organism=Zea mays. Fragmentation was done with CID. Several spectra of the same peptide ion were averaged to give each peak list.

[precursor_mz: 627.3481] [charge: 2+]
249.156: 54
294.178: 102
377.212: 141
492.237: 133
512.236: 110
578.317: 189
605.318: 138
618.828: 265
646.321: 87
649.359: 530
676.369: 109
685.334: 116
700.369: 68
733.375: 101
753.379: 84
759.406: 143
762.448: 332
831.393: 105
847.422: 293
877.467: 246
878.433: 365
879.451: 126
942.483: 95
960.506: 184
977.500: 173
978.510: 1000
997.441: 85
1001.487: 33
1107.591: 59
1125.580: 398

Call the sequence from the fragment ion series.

For the precursor at m/z 627.3481 in charge state 2+, the neutral mass is 1252.682 Da.

y series read C-terminus first; origin at water plus a proton (19.018):
y2 294.178: +275.160 = a gap that fits F + K (order open)
y ion 578.317: +284.139 = a gap that fits F + H (order open)
y ion 649.359: +71.042 = A
y ion 762.448: +113.089 = L/I
y ion 877.467: +115.019 = D
y ion 978.510: +101.043 = T
y ion 1125.580: +147.070 = F
From the last y ion up to MH+: 128.11 = K

For the b series, read from the N-terminus and start from a proton (1.007):
b ion 377.212: +376.205 = residues left unassigned
b ion 492.237: +115.025 = D
b ion 605.318: +113.081 = L/I
b ion 676.369: +71.051 = A
b ion 733.375: +57.006 = G
b ion 847.422: +114.047 = N
b ion 960.506: +113.084 = L/I
b ion 1107.591: +147.085 = F
(MH+ - H2O) less the final b ion: 128.09 = K

Match = KFTDLAGNIFK, mass (calc.) = 1252.682 Da. The mass differences alone cannot distinguish L from I.

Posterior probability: 0.99
Explained peaks:
y9	978.510
y6	649.359
y10	1125.580
y7	762.448
b8	847.422
precursor-NH3 2+	618.828
y8	877.467
y5	578.317
b9	960.506
b3	377.212
b5	605.318
b4	492.237
b6	676.369
y2	294.178
b7	733.375
b9-H2O	942.483
b10	1107.591